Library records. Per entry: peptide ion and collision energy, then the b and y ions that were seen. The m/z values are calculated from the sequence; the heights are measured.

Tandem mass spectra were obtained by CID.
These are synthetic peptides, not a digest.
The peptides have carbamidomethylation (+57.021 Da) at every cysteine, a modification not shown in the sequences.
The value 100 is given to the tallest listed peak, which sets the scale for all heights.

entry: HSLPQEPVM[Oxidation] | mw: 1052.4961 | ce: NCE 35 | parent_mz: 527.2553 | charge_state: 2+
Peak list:
MZ=166.0532|INT=14 y(1)
MZ=225.0982|INT=6 b(2)
MZ=265.1216|INT=3 y(2)
MZ=338.1823|INT=15 b(3)
MZ=362.1744|INT=99 y(3)
MZ=395.1981|INT=2 b(7)^2
MZ=435.2350|INT=2 b(4)
MZ=444.7323|INT=4 b(8)^2
MZ=491.2170|INT=15 y(4)
MZ=563.2936|INT=17 b(5)
MZ=692.3362|INT=100 b(6)
MZ=716.3284|INT=24 y(6)
MZ=789.3890|INT=1 b(7)
MZ=888.4574|INT=37 b(8)
//

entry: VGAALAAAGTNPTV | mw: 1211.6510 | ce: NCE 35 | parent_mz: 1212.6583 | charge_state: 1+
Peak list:
MZ=412.2554|INT=1 b(5)
MZ=483.2926|INT=7 b(6)
MZ=554.3297|INT=11 b(7)
MZ=588.2988|INT=1 y(6)
MZ=625.3668|INT=31 b(8)
MZ=659.3359|INT=28 y(7)
MZ=682.3882|INT=8 b(9)
MZ=730.3730|INT=14 y(8)
MZ=783.4359|INT=13 b(10)
MZ=801.4101|INT=6 y(9)
MZ=897.4789|INT=100 b(11)
MZ=914.4942|INT=5 y(10)
MZ=985.5313|INT=2 y(11)
MZ=994.5316|INT=7 b(12)
MZ=1056.5684|INT=2 y(12)
MZ=1095.5793|INT=16 b(13)
MZ=1113.5898|INT=5 y(13)
//

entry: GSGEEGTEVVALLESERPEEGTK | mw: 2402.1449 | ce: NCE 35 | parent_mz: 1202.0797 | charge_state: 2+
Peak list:
MZ=434.2245|INT=10 y(4)
MZ=460.1674|INT=3 b(5)
MZ=563.2672|INT=3 y(5)
MZ=618.2366|INT=6 b(7)
MZ=660.3199|INT=23 y(6)
MZ=694.3568|INT=5 y(12)^2
MZ=747.2792|INT=9 b(8)
MZ=779.4096|INT=3 y(14)^2
MZ=816.4210|INT=35 y(7)
MZ=828.9438|INT=10 y(15)^2
MZ=846.3476|INT=11 b(9)
MZ=872.4234|INT=9 b(17)^2
MZ=893.4651|INT=8 y(16)^2
MZ=943.9889|INT=13 y(17)^2
MZ=945.4636|INT=33 y(8)
MZ=972.4996|INT=51 y(18)^2
MZ=985.4711|INT=5 b(19)^2
MZ=1016.4531|INT=18 b(11)
MZ=1032.4956|INT=68 y(9)
MZ=1037.0210|INT=18 y(19)^2
MZ=1049.9924|INT=6 b(20)^2
MZ=1078.5032|INT=5 b(21)^2
MZ=1101.5422|INT=15 y(20)^2
MZ=1129.0270|INT=15 b(22)^2
MZ=1129.5371|INT=37 b(12)
MZ=1161.5382|INT=92 y(10)
MZ=1173.5690|INT=23 y(22)^2
MZ=1242.6212|INT=6 b(13)
MZ=1274.6223|INT=82 y(11)
MZ=1371.6638|INT=13 b(14)
MZ=1387.7063|INT=57 y(12)
MZ=1458.7434|INT=100 y(13)
MZ=1557.8119|INT=62 y(14)
MZ=1587.7384|INT=4 b(16)
MZ=1656.8802|INT=23 y(15)
MZ=1743.8396|INT=27 b(17)
MZ=1785.9229|INT=10 y(16)
MZ=1840.8923|INT=1 b(18)
MZ=1886.9706|INT=1 y(17)
MZ=1943.9921|INT=4 y(18)
MZ=1969.9349|INT=10 b(19)
//

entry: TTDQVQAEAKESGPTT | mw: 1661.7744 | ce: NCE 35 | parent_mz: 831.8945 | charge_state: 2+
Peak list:
MZ=318.1296|INT=19 b(3)
MZ=375.1874|INT=17 y(4)
MZ=395.7007|INT=1 y(8)^2
MZ=446.1881|INT=3 b(4)
MZ=462.2195|INT=14 y(5)
MZ=536.7671|INT=7 b(10)^2
MZ=545.2566|INT=10 b(5)
MZ=559.7698|INT=1 y(11)^2
MZ=591.2620|INT=16 y(6)
MZ=601.2884|INT=5 b(11)^2
MZ=609.3041|INT=1 y(12)^2
MZ=644.8044|INT=4 b(12)^2
MZ=673.3151|INT=34 b(6)
MZ=719.3570|INT=85 y(7)
MZ=721.8416|INT=1 b(14)^2
MZ=730.8468|INT=3 y(14)^2
MZ=744.3522|INT=26 b(7)
MZ=772.3654|INT=97 b(15)^2
MZ=781.3707|INT=4 y(15)^2
MZ=790.3941|INT=100 y(8)
MZ=873.3948|INT=39 b(8)
MZ=919.4367|INT=67 y(9)
MZ=944.4319|INT=48 b(9)
MZ=990.4738|INT=88 y(10)
MZ=1072.5270|INT=20 b(10)
MZ=1118.5323|INT=26 y(11)
MZ=1201.5696|INT=51 b(11)
MZ=1288.6016|INT=54 b(12)
MZ=1345.6230|INT=51 b(13)
//

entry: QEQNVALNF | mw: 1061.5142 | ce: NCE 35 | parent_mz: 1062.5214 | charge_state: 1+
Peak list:
MZ=386.1670|INT=2 b(3)
MZ=393.2133|INT=2 y(3)
MZ=464.2504|INT=2 y(4)
MZ=500.2100|INT=9 b(4)
MZ=563.3188|INT=4 y(5)
MZ=599.2784|INT=41 b(5)
MZ=670.3155|INT=28 b(6)
MZ=677.3617|INT=7 y(6)
MZ=783.3995|INT=89 b(7)
MZ=805.4203|INT=15 y(7)
MZ=897.4424|INT=100 b(8)
MZ=934.4629|INT=9 y(8)
//

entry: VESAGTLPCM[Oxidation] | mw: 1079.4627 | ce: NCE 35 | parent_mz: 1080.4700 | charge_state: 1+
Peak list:
MZ=326.0839|INT=2 y(2)
MZ=423.1367|INT=100 y(3)
MZ=536.2207|INT=8 y(4)
MZ=658.3406|INT=10 b(7)
MZ=694.2899|INT=5 y(6)
MZ=765.3270|INT=5 y(7)
MZ=852.3590|INT=11 y(8)
MZ=915.4241|INT=3 b(9)
//

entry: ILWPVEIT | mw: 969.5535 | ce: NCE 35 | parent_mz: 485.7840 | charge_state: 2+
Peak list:
MZ=227.1754|INT=20 b(2)
MZ=233.1496|INT=18 y(2)
MZ=362.1922|INT=20 y(3)
MZ=413.2547|INT=42 b(3)
MZ=461.2606|INT=2 y(4)
MZ=510.3075|INT=6 b(4)
MZ=558.3134|INT=72 y(5)
MZ=609.3759|INT=21 b(5)
MZ=738.4185|INT=61 b(6)
MZ=744.3926|INT=19 y(6)
MZ=851.5026|INT=100 b(7)
//